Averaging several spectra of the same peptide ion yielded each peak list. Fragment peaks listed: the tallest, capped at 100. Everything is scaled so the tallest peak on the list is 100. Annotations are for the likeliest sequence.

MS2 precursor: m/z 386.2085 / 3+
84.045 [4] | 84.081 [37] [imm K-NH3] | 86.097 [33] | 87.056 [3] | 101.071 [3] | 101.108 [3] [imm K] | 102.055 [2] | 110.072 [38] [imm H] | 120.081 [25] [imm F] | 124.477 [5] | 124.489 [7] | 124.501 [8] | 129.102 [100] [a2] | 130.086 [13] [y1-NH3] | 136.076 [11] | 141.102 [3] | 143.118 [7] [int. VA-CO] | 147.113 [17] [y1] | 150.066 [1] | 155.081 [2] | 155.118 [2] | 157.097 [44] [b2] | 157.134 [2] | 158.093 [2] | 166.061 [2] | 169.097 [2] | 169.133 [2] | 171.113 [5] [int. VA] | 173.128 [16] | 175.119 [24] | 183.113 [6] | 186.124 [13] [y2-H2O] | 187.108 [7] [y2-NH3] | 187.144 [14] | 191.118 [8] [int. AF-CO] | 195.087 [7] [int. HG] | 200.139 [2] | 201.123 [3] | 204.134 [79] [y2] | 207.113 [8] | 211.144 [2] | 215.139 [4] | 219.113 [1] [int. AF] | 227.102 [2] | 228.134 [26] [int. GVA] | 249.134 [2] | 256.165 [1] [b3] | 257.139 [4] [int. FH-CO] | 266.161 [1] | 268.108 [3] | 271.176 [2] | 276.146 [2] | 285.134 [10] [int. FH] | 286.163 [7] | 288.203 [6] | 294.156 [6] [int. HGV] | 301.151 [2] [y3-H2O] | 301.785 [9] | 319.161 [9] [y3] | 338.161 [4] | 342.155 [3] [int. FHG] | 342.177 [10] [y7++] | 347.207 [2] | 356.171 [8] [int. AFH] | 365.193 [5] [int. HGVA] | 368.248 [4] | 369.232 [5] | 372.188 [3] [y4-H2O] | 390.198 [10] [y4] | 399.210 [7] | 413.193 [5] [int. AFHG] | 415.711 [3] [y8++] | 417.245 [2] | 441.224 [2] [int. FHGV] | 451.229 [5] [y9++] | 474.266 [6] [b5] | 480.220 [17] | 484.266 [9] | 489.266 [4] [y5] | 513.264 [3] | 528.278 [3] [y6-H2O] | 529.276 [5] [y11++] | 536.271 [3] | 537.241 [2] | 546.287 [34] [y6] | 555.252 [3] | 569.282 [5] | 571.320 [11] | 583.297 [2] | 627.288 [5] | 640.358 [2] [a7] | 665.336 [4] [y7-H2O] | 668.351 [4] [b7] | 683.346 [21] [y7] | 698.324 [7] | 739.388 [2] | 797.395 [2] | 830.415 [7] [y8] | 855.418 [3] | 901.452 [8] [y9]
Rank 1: VGVAFHGVADGK
Probability: 0.99
Theoretical neutral mass: 1155.6037 Da | Backbone bonds with an ion: 11 of 11 | Source protein: Fimbrin-like protein FimI (fimI, P39264) | Location: 91-102 | Organism: Escherichia coli

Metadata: The sample material stems from Escherichia coli. Dissociation method: HCD.